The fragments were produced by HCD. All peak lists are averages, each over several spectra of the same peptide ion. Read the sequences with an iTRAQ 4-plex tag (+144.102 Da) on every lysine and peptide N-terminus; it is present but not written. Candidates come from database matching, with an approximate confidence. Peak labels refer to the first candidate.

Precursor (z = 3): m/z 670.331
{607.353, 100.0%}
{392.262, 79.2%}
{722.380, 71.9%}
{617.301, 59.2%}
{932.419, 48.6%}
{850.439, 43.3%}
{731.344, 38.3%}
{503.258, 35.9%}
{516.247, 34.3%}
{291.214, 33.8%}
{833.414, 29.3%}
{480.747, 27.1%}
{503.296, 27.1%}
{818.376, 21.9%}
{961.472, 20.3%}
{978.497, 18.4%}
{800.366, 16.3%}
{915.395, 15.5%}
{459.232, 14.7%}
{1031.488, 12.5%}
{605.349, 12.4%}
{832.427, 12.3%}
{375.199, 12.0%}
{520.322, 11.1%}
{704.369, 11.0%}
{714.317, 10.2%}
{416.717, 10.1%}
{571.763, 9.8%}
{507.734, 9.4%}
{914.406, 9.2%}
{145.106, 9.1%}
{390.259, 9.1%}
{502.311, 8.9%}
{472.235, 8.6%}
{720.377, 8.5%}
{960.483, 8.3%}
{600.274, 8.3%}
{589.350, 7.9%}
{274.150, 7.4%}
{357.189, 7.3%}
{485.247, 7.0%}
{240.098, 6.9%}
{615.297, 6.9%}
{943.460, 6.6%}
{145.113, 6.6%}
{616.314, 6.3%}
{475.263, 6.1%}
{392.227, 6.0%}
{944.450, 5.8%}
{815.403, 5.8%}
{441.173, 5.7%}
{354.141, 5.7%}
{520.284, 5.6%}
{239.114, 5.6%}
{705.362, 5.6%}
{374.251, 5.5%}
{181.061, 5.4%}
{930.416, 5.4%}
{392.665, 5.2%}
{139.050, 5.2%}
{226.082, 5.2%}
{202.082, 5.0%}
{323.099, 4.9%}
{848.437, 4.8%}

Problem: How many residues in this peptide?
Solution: The peptide has 15 residues.

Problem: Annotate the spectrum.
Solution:
mz,ion
291.214,y1 +K
392.262,y2 +T
520.322,y3 +Q
607.353,y4 +S
722.380,y5 +D
850.439,y6 +Q
978.497,y7 +Q
274.150,b1 +E
375.199,b2 +T
503.258,b3 +Q
617.301,b4 +N
731.344,b5 +N
818.376,b6 +S
932.419,b7 +N
1031.488,b8 +V
374.251,y2-H2O
502.311,y3-H2O
503.296,y3-NH3
589.350,y4-H2O
704.369,y5-H2O
832.427,y6-H2O
833.414,y6-NH3
416.717,y6-H2O 2+
960.483,y7-H2O
961.472,y7-NH3
480.747,y7-H2O 2+
357.189,b2-H2O
485.247,b3-H2O
600.274,b4-NH3
714.317,b5-NH3
800.366,b6-H2O
914.406,b7-H2O
915.395,b7-NH3
475.263,a3
202.082,NS internal
145.106,tag ion
705.362,y5-H2O 13C

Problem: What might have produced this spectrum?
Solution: ETQNNSNVQQDSQTK (confidence 99%)

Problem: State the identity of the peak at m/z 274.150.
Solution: m/z 274.150 = b1; the first residue (E), charge 1+.

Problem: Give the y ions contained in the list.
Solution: y1, y2, y3, y4, y5, y6 and y7.